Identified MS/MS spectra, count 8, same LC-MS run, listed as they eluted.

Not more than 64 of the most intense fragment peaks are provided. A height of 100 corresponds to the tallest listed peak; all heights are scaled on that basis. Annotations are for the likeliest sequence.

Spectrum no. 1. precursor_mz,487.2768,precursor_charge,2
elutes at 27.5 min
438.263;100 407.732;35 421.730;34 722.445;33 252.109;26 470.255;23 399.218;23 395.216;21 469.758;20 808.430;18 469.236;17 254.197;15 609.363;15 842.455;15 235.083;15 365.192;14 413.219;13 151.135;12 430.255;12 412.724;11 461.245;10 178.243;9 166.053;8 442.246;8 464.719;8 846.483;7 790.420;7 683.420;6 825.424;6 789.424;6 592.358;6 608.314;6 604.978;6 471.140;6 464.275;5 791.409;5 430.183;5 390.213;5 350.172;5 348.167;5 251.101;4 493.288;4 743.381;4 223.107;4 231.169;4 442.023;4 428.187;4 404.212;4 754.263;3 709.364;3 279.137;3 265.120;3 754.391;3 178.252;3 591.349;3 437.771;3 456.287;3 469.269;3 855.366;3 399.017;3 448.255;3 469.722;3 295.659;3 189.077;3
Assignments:
m/z 231.169: y2 +VL
m/z 609.363: y5 +KSY
m/z 722.445: y6 +I
m/z 430.255: y7++ +H
m/z 252.109: b2 +NH
m/z 365.192: b3 +I
m/z 493.288: b4 +K
m/z 743.381: b6 +SY
m/z 842.455: b7 +V
m/z 421.730: b7++
m/z 591.349: y5-H2O
m/z 235.083: b2-NH3
m/z 348.167: b3-NH3
m/z 825.424: b7-NH3
m/z 412.724: b7-H2O++
m/z 413.219: b7-NH3++
m/z 350.172: int SYV
ID: NHIKSYVL
Assignment confidence: high, 99%
Other contenders: none close
Mods: none | Calculated monoisotopic mass: 972.5393 Da | Precursor error: -0.2 ppm | Neutral mass: 972.539 Da

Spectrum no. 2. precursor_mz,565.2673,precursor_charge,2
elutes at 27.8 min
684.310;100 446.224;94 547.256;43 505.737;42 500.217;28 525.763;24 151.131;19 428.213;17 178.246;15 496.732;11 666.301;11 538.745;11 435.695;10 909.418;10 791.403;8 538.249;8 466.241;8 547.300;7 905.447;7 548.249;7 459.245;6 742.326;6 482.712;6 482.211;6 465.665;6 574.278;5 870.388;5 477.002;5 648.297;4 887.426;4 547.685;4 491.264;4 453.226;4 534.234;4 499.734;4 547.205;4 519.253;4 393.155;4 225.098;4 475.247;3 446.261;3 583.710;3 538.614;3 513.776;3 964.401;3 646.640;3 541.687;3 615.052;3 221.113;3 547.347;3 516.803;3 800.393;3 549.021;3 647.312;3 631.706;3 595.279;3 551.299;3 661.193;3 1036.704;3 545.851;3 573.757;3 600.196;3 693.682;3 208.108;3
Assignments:
m/z 221.113: y2 +TT
m/z 446.224: y4 +PQ
m/z 574.278: y5 +Q
m/z 225.098: b2 +SH
m/z 684.310: b6
m/z 909.418: b8 +PQ
m/z 505.737: b9++ +T
m/z 428.213: y4-H2O
m/z 800.393: y7-H2O
m/z 887.426: y8-H2O
m/z 666.301: b6-H2O
m/z 496.732: b9-H2O++
ID: SHSPFQPQTT
Assignment confidence: high, 99%
Other contenders: none close
Mods: none | Calculated monoisotopic mass: 1128.5200 Da | Precursor error: +0.1 ppm | Neutral mass: 1128.520 Da

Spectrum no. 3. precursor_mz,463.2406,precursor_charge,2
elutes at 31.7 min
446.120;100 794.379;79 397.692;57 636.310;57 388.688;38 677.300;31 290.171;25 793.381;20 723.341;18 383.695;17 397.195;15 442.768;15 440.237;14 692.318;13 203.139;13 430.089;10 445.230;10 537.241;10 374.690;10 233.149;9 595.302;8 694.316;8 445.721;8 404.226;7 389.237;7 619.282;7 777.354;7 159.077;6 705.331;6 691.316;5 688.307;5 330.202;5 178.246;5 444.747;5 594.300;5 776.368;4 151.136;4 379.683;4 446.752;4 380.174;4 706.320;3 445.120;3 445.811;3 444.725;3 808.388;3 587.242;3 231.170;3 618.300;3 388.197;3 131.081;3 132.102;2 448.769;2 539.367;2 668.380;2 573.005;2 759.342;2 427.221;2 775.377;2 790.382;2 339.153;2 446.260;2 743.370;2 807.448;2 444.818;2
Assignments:
m/z 132.102: y1 +L
m/z 203.139: y2 +A
m/z 290.171: y3 +S
m/z 636.310: b6
m/z 723.341: b7 +S
m/z 794.379: b8 +A
m/z 397.692: b8++
m/z 619.282: b6-NH3
m/z 705.331: b7-H2O
m/z 706.320: b7-NH3
m/z 776.368: b8-H2O
m/z 777.354: b8-NH3
m/z 388.688: b8-H2O++
m/z 131.081: int AS-CO
m/z 159.077: int AS
ID: GHLQEASAL
Assignment confidence: fairly high, 95%
Other contenders: QHGDVVSAI (very low, 5%)
Mods: none | Calculated monoisotopic mass: 924.4665 Da | Precursor error: +0.2 ppm | Neutral mass: 924.467 Da

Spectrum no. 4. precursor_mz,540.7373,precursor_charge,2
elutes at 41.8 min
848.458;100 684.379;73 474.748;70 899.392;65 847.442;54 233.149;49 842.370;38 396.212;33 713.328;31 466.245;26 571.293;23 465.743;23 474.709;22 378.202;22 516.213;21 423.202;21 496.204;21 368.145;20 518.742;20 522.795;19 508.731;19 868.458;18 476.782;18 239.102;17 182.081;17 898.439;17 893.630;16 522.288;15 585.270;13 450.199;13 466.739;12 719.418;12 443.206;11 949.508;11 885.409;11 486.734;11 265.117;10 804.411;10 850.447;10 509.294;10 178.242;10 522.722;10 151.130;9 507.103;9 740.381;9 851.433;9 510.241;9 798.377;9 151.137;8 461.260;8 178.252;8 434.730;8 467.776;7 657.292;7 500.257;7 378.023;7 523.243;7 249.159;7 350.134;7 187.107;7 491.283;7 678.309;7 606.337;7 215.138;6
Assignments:
m/z 182.081: y1 +Y
m/z 239.102: y2 +G
m/z 368.145: y3 +E
m/z 496.204: y4 +Q
m/z 585.270: b5
m/z 713.328: b6 +Q
m/z 842.370: b7 +E
m/z 899.392: b8 +G
m/z 350.134: y3-H2O
ID: QPMEVQEGY
Assignment confidence: high, 98%
Other contenders: none close
Mods: none | Calculated monoisotopic mass: 1079.4594 Da | Precursor error: +0.6 ppm | Neutral mass: 1079.460 Da
Probable second peptide in the scan: VLQQHLETL, charge 2, m/z 540.81; its peaks: y2 233.149, b5 606.337, b6 719.418, b7 848.458, y7 868.458, b8 949.508

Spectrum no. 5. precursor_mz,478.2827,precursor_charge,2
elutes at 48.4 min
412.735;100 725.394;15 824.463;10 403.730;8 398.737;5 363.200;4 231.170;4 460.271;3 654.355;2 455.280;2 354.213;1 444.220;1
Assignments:
m/z 231.170: y2 +VL
m/z 444.220: b4
m/z 654.355: b6 +PL
m/z 725.394: b7 +A
m/z 363.200: b7++
m/z 824.463: b8 +V
m/z 412.735: b8++
m/z 403.730: b8-H2O++
ID: TRDAPLAVL
Assignment confidence: high, 99%
Other contenders: none close
Mods: none | Calculated monoisotopic mass: 954.5498 Da | Precursor error: +1.1 ppm | Neutral mass: 954.551 Da

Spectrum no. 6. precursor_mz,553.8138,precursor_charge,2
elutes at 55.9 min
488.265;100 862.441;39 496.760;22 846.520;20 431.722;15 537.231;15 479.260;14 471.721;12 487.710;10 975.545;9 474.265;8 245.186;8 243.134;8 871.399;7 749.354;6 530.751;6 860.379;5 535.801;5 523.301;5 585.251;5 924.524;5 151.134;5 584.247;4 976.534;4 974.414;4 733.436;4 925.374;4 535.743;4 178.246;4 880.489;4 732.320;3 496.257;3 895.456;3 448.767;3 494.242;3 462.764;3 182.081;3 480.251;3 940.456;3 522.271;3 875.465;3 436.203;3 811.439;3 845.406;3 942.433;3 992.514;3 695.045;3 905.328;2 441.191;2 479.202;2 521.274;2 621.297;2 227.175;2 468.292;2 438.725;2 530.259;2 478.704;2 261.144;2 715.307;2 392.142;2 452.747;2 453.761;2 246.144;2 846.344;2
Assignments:
m/z 245.186: y2 +LL
m/z 621.297: b5
m/z 749.354: b6 +Q
m/z 862.441: b7 +I
m/z 431.722: b7++
m/z 488.265: b8++ +L
m/z 227.175: y2-H2O
m/z 732.320: b6-NH3
m/z 845.406: b7-NH3
m/z 479.260: b8-H2O++
ID: TRAEYQILL
Assignment confidence: high, 99%
Other contenders: none close
Mods: none | Calculated monoisotopic mass: 1105.6132 Da | Precursor error: -0.1 ppm | Neutral mass: 1105.613 Da

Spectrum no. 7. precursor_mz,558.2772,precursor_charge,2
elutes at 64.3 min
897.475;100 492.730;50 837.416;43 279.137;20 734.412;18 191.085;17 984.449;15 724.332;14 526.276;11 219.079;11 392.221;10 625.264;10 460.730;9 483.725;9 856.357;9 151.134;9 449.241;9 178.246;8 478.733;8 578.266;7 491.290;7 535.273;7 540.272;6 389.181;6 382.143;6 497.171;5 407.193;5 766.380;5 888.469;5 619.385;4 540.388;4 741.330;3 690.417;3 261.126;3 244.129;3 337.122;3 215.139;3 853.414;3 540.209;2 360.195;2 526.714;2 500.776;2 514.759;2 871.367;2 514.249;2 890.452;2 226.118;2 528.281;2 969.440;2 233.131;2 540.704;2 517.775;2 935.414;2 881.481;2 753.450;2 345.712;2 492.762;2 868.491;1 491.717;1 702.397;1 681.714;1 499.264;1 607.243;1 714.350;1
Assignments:
m/z 279.137: y2 +M[+15.9949]L
m/z 392.221: y3 +L
m/z 491.290: y4 +V
m/z 619.385: y5 +K
m/z 734.412: y6 +D
m/z 897.475: y7 +Y
m/z 449.241: y7++
m/z 514.759: y8++ +M
m/z 219.079: b2 +SM
m/z 382.143: b3 +Y
m/z 497.171: b4 +D
m/z 625.264: b5 +K
m/z 724.332: b6 +V
m/z 837.416: b7 +L
m/z 984.449: b8 +M[+15.9949]
m/z 492.730: b8++
m/z 215.139: y2-CH4SO
m/z 261.126: y2-H2O
m/z 483.725: b8-H2O++
m/z 191.085: a2
m/z 526.276: parent-CH4SO++
m/z 244.129: int DK
m/z 360.195: int VLM[+15.9949]
m/z 407.193: int YDK
ID: SMYDKVLM[+15.9949]L
Assignment confidence: high, 99%
Other contenders: none close
Mods: oxidation on M8 | Calculated monoisotopic mass: 1114.5403 Da | Precursor error: -0.4 ppm | Neutral mass: 1114.540 Da

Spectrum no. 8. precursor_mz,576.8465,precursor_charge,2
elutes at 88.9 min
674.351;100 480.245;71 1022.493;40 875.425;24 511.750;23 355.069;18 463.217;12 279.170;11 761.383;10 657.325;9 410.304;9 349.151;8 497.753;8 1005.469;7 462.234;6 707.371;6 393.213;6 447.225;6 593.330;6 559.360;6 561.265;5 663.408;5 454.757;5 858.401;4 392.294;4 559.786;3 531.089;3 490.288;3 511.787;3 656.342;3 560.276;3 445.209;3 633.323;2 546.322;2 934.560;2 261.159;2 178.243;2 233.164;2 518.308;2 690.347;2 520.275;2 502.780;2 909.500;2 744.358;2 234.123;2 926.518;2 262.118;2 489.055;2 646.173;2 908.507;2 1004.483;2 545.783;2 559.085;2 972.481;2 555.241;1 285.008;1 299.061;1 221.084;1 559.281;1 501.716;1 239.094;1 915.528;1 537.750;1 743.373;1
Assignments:
m/z 490.288: y5
m/z 926.518: y9
m/z 663.408: b6
m/z 934.560: b9 +SLA
m/z 908.507: y9-H2O
ID: LLPPLESLATV
Assignment confidence: fairly high, 90%
Other contenders: none close
Mods: none | Calculated monoisotopic mass: 1151.6802 Da | Precursor error: -1.5 ppm | Neutral mass: 1151.678 Da
Probable second peptide in the scan: FLGENISNFL, charge 2, m/z 577.30; its peaks: b2 261.159, y2 279.170, y3 393.213, b4 447.225, y4 480.245, b5 561.265, y5 593.330, b6 674.351, y6 707.371, b7 761.383, b8 875.425, b9 1022.493

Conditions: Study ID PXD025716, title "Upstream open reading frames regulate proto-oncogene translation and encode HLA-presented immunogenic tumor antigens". The sample under study is from Homo sapiens. Recorded for this sample: material: CD34-enriched hematopoietic progenitor cells from mobilized blood; clinical group: benign (no hematological malignancy); extract: HLA class I peptides (W6/32 immunoaffinity); method: nano-LC-MS/MS, Orbitrap Fusion Lumos, CID, positive. No protease digestion was performed before the peptides were measured. The technique used to fragment the peptides was CID.